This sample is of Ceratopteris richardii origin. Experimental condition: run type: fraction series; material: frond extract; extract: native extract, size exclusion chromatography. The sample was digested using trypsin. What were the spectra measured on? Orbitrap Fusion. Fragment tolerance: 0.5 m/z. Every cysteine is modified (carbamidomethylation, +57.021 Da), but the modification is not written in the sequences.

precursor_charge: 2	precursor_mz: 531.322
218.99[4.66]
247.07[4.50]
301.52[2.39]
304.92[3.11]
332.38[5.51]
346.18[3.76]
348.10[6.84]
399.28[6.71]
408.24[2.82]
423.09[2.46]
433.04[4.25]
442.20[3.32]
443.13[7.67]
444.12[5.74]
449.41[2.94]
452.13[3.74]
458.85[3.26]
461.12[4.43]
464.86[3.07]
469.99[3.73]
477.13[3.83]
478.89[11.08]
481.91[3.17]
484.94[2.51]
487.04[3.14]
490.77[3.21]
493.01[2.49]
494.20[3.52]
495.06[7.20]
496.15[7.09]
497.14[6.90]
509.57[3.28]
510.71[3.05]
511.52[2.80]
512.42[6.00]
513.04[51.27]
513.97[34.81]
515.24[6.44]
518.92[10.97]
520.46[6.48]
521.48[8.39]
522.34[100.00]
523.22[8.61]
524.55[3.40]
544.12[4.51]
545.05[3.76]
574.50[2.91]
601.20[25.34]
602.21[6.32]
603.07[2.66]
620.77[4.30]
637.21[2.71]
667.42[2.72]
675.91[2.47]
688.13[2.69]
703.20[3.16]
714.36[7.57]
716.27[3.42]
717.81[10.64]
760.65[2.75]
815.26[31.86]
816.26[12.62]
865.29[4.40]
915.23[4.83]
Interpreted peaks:
m/z 487.04: y4
m/z 544.12: y5
m/z 601.20: y6
m/z 714.36: y7
m/z 815.26: y8
m/z 247.07: b2
m/z 348.10: b3
m/z 461.12: b4
m/z 688.13: b7
m/z 915.23: b9
m/z 443.13: b4-H2O
m/z 218.99: a2
m/z 433.04: a4
m/z 522.34: prec-H2O++
m/z 602.21: y6 isotope
ID: VFTLGGLQVK
Assignment confidence: confident, 99%
Modifications: none
Chemical formula: C50H84N12O13
Intensity explained: 42%
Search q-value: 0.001
Protein: Aspartate aminotransferase (KP509_39G043800, A0A8T2Q0S4)
Neutral mass: 1060.629 Da